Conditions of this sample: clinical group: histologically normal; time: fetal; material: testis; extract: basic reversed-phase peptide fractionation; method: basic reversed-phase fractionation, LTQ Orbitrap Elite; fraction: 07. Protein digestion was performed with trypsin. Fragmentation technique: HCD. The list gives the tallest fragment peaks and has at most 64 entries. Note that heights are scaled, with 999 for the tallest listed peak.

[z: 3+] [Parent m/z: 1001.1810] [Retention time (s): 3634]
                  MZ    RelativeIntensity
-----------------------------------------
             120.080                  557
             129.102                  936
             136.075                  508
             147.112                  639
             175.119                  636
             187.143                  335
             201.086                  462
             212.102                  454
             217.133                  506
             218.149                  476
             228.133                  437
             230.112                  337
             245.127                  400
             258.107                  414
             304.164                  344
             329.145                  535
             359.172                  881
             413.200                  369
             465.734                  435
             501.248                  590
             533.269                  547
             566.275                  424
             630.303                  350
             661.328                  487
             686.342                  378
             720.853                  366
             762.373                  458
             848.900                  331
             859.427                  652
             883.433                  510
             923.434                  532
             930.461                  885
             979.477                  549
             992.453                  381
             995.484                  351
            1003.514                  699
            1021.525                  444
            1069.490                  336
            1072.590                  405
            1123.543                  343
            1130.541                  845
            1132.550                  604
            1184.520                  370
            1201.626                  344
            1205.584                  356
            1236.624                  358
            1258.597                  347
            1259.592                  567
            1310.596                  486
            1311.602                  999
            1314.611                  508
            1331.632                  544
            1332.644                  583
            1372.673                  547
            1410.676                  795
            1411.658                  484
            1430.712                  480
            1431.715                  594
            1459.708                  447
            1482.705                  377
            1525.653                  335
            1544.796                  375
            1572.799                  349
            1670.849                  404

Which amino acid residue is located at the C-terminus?
That is lysine (K).

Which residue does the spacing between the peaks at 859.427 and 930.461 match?
A residue mass of 71.037, that of alanine (A), matches the observed gap of 71.034.

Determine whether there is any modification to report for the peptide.
The answer is no.

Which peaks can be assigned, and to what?
| m/z | ion |
|---|---|
| 147.112 | y1 +K |
| 218.149 | y2 +A |
| 533.269 | y4 +WE |
| 661.328 | y5 +Q |
| 762.373 | y6 +T |
| 1003.514 | y8 +LQ |
| 1132.550 | y9 +E |
| 1430.712 | y12 +VQA |
| 1372.673 | y25^2 |
| 859.427 | b8 |
| 930.461 | b9 +A |
| 465.734 | b9^2 |
| 501.248 | b10^2 +A |
| 1130.541 | b11 +E |
| 1258.597 | b12 +Q |
| 686.342 | b13^2 +L |
| 1670.849 | b16 +SLV |
| 129.102 | y1-H2O |
| 1314.611 | y11-NH3 |
| 720.853 | b14-H2O^2 |
| 995.484 | prec-NH3^3 |
| 329.145 | int AEQ |
| 1431.715 | y12 iso1 |

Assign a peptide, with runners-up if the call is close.
TRVSTDQAAAEQLSLVQAELQTQWEAK
Reliability: very high

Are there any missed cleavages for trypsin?
1 missed, following R2.

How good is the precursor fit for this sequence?
Calculation gives m/z 1001.1790, hence an error of +2.0 ppm.

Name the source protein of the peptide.
FK506-binding protein 15 (FKBP15, Q5T1M5), residues 782 to 808.